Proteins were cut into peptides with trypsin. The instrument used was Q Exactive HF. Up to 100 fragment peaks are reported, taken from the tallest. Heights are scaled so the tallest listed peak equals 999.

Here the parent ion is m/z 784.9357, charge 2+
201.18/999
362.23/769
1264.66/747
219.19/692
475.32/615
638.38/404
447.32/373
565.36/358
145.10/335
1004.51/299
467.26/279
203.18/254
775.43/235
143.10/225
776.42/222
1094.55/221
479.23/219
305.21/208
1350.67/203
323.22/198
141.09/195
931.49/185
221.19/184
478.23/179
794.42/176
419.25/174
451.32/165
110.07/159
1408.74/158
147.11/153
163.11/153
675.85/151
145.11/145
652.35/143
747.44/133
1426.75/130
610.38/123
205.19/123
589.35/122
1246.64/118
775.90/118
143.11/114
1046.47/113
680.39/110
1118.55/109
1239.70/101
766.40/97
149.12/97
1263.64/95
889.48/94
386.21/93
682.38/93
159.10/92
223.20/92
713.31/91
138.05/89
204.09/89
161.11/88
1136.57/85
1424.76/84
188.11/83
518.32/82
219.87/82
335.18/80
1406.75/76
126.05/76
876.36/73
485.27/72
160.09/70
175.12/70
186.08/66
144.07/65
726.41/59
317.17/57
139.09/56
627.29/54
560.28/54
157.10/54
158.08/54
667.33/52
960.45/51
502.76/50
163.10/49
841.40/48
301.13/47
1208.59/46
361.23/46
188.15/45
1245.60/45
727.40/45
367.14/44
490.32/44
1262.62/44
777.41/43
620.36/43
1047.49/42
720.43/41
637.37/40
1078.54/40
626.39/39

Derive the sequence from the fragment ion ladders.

The neutral mass of the precursor (m/z 784.9357, 2+) is 1567.857 Da.

Start at 19.018 (water plus a proton) and follow the y series from the C-terminus:
y1 451.32: +432.30 = K(+304.21)
y2 565.36: +114.04 = N
y3 680.39: +115.03 = D
y4 794.42: +114.03 = N
y5 931.49: +137.07 = H
y6 1094.55: +163.06 = Y
Between the last y ion and the whole peptide (MH+): 474.31 = a gap consistent with A + V, or G + L/I, after taking off the terminal +304.21

b series from the N-terminal end, starting value H+ (1.007):
b1 362.23: +361.22 = G with the terminal +304.21
b2 475.32: +113.09 = L/I
b3 638.38: +163.06 = Y
b4 775.43: +137.05 = H
b5 889.48: +114.05 = N
b6 1004.51: +115.03 = D
b7 1118.55: +114.04 = N
End of the b ladder to MH+ - H2O: 432.30 = K(+304.21)

Assigned peptide [+304.2054]-GIYHNDNK[+304.2054], theoretical mass 1567.857 Da. The ladders do not distinguish L from I.

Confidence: 0.99
Peak identities:
451.32,y1
565.36,y2
680.39,y3
794.42,y4
931.49,y5
1094.55,y6
362.23,b1
475.32,b2
638.38,b3
775.43,b4
889.48,b5
1004.51,b6
502.76,b6(2+)
1118.55,b7
777.41,y4-NH3
447.32,a2
610.38,a3
747.44,a4
776.42,p-NH3(2+)
367.14,internal-HND
110.07,imm(H)
305.21,intact tag